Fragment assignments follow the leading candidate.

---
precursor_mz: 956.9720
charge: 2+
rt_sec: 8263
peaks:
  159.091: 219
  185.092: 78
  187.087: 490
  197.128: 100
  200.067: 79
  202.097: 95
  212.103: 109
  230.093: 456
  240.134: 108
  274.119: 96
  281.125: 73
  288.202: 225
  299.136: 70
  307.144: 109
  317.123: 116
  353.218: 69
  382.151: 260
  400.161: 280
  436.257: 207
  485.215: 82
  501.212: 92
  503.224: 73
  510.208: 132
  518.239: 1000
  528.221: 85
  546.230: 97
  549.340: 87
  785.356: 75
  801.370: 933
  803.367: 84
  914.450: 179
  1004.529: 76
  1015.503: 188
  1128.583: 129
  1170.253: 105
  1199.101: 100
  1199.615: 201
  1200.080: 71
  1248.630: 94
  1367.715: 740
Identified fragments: y2 at 307.14, y4 at 518.24, y6 at 801.37, y7 at 914.45, y8 at 1015.50, y9 at 1128.58, y10 at 1199.62, y12 at 1367.72, b1 at 230.09, b2 at 317.12, b4 at 546.23, b7 at 785.36, y4-NH3 at 501.21, b3-H2O at 400.16, b4-H2O at 528.22, a1 at 202.10, internal PN at 212.10, internal PAA at 240.13, internal PAAL at 353.22, Imm-W at 159.09
Shortlist:
#1 (carb)-WSTQPAALTLPWPNC(cam)K - 85%
Mods: carbamylation on the N-terminus and carbamidomethylation on C15
Calculated monoisotopic mass: 1911.9302 Da
Precursor mass error: -0.4 ppm
Bond coverage: 10 of 15
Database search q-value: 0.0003
Protein match: Sushi domain-containing protein (NEMVEDRAFT_v1g232579, A7S1U3)
Location: 73-88

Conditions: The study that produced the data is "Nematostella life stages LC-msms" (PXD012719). Sample organism: Nematostella vectensis. The sample was digested using trypsin. Acquisition details: instrument Q Exactive, fragmentation HCD.